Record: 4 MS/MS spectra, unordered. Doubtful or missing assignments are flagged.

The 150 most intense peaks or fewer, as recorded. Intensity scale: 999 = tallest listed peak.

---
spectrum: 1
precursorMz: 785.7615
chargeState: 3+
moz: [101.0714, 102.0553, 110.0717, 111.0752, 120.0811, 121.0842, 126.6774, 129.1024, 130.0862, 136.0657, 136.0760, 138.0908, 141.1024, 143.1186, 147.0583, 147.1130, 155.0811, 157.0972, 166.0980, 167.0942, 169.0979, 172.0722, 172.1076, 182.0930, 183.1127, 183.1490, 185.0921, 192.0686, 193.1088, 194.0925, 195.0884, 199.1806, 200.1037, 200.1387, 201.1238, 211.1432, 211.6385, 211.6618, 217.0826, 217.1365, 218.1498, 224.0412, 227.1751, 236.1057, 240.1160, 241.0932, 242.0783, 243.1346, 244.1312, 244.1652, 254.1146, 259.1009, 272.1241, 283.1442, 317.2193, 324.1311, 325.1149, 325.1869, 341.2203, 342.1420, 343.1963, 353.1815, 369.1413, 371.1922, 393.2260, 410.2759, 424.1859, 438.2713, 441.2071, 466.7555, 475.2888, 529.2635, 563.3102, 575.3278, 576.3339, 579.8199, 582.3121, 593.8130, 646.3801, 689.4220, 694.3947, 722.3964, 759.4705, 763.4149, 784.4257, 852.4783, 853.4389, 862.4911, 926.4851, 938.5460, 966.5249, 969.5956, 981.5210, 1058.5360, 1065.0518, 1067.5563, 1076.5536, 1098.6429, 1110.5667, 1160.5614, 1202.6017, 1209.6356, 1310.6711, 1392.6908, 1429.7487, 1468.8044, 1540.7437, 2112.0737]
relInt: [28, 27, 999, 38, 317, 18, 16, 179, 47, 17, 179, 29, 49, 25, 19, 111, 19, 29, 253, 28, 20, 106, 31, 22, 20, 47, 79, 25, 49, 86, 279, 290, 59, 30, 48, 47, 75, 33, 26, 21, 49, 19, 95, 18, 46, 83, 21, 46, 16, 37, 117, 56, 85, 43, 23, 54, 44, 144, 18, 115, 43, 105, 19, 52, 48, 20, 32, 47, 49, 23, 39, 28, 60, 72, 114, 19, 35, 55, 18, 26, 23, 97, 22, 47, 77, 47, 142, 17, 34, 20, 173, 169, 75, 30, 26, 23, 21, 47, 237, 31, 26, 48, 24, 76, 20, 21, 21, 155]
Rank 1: LINSETTQEQLEPIIEEIKK (prob. 90%)
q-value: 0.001
Source protein: Heptaprenyl diphosphate synthase component 2 (hepT, P31114)
Labelled peaks: 147.11 = y(1), 646.38 = y(5), 759.47 = y(6), 969.60 = y(8), 1098.64 = y(9), 1468.80 = y(12), 1065.05 = y(18)^2, 227.18 = b(2), 341.22 = b(3), 129.10 = y(1)-H2O, 130.09 = y(1)-NH3, 2112.07 = y(18)-NH3, 199.18 = a(2), 101.07 = imm(Q), 102.06 = imm(E)

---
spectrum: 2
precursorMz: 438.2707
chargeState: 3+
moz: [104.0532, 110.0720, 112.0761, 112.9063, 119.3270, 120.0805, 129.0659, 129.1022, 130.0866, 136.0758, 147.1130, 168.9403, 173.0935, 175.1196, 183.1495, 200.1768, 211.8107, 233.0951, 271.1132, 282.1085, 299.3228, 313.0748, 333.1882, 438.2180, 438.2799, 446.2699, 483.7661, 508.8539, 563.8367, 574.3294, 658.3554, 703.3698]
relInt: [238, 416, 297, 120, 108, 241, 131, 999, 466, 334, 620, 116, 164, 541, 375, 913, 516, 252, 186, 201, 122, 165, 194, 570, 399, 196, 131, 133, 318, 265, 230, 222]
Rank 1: no confident match

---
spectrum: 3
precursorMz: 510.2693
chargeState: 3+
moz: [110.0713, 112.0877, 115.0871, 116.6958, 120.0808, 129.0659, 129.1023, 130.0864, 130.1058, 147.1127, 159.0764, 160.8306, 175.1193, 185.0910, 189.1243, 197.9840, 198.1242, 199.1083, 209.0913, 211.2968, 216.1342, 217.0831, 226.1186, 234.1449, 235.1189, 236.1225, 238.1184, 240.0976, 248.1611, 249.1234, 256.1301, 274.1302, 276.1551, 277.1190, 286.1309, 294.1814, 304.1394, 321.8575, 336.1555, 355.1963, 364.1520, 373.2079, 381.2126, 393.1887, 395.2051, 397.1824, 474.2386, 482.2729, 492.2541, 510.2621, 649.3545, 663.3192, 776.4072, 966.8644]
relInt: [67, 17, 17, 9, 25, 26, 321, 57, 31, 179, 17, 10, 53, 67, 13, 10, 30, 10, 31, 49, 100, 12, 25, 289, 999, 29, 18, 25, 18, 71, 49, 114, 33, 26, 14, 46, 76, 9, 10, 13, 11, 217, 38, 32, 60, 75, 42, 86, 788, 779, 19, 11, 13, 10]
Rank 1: no confident match

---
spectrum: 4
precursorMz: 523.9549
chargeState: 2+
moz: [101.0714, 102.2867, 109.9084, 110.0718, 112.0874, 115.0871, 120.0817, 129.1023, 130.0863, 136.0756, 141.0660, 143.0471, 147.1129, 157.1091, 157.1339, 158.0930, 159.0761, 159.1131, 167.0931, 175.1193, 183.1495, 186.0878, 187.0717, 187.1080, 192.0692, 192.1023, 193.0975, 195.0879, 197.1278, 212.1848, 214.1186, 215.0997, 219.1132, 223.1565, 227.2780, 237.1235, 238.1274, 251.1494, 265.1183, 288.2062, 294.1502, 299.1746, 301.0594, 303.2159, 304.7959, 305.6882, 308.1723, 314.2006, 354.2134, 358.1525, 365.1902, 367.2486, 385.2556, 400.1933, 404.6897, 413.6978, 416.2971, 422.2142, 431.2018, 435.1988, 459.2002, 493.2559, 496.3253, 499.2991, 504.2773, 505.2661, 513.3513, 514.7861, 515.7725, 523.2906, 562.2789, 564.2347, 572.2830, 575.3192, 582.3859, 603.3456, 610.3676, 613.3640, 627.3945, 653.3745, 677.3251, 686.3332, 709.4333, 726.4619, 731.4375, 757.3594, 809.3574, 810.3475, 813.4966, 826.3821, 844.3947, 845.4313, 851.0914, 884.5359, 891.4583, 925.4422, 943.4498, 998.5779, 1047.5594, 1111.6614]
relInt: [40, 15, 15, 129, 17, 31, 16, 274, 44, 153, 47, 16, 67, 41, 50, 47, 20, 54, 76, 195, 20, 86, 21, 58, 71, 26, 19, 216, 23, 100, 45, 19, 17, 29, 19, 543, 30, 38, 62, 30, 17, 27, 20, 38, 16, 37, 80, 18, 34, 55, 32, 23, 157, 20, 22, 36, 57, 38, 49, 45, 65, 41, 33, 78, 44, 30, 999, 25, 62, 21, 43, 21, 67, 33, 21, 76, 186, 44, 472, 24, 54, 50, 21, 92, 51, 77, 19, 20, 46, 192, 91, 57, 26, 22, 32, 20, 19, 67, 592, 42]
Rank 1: unknown

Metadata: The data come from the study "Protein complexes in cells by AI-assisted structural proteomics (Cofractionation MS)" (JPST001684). Sample: Bacillus subtilis subsp. subtilis str. 168. The peptides come from proteins digested with trypsin. Data were collected on Q Exactive.